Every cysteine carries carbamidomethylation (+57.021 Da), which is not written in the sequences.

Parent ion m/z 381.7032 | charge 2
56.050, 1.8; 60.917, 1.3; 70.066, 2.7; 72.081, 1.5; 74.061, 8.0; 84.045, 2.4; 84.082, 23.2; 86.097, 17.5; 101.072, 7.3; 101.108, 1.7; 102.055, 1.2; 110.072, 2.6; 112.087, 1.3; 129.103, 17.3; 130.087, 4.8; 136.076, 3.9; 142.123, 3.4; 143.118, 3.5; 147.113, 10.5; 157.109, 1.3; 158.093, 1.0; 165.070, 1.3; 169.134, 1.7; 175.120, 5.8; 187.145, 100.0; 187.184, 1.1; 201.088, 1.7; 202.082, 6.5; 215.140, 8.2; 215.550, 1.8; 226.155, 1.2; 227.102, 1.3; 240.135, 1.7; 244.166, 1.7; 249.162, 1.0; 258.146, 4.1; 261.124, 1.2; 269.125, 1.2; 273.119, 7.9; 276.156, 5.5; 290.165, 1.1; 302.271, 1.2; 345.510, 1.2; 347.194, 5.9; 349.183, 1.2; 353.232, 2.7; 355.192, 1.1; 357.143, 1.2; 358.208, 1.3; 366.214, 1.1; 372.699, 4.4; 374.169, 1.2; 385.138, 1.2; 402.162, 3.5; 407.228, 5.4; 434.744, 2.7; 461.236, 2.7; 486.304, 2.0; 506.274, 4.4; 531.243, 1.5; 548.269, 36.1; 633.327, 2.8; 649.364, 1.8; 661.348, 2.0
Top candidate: TISNAEK
Posterior probability: 99%
Could also be: none found
PTMs: none
Theoretical neutral mass: 761.3919 Da
Share of listed intensity explained: 76%
Cleavages seen: 6 of 6
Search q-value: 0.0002
Protein's organism: Ectocarpus siliculosus
Observed mass: 761.392 Da
Interpreted peaks: 187.145 = a2, 548.269 = y5, 84.082 = imm. K-NH3, 86.097 = imm. L/I, 129.103 = y1-H2O, 147.113 = y1, 215.140 = b2, 74.061 = a1, 273.119 = internal SNA, 202.082 = internal SN, 347.194 = y3, 276.156 = y2, 130.087 = y1-NH3, 372.699 = p-H2O++, 258.146 = y2-H2O, 402.162 = internal SNAE, 461.236 = y4, 84.045 = imm. E-H2O, 661.348 = y6, 101.108 = imm. K, 201.088 = internal AE, 531.243 = y5-NH3, 102.055 = imm. E

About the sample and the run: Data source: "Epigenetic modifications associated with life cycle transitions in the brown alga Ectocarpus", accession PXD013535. Organism of origin: Ectocarpus siliculosus. Sample details: strain: Ec32; material: histones from isolated nuclei; extract: acid-extracted histones, SDS-PAGE gel band, protease digest. Proteolytic enzyme: trypsin. Spectra were recorded on Q Exactive HF-X using HCD fragmentation.